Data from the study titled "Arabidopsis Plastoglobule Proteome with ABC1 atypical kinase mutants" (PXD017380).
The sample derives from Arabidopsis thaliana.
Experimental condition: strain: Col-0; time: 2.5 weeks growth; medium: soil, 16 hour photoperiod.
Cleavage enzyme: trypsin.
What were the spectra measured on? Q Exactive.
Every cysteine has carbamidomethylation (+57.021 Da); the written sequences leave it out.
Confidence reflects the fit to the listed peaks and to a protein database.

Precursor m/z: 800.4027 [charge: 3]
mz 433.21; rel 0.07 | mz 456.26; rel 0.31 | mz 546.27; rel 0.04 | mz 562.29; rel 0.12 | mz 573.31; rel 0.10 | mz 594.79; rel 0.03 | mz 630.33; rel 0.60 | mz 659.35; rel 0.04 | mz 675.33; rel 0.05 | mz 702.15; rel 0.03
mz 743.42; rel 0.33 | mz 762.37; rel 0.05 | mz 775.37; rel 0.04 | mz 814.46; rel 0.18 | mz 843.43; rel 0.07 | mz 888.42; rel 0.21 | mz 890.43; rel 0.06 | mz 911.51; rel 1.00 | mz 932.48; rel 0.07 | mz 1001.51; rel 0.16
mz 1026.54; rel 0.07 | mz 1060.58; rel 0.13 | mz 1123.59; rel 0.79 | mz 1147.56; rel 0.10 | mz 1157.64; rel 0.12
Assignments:
* 433.21 = b4
* 456.26 = y10++
* 562.29 = y12++
* 573.31 = y6
* 630.33 = y7
* 675.33 = b6
* 743.42 = y8
* 762.37 = b7
* 814.46 = y9
* 843.43 = b8-H2O
* 911.51 = y10
* 932.48 = b9
* 1001.51 = b10-H2O
* 1026.54 = y11
* 1123.59 = y12
* 1147.56 = b11
Best hit: LGFDLESVASQEPDPALGNGGLGR
Assignment confidence: 0.99
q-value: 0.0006
Observed mass: 2398.186 Da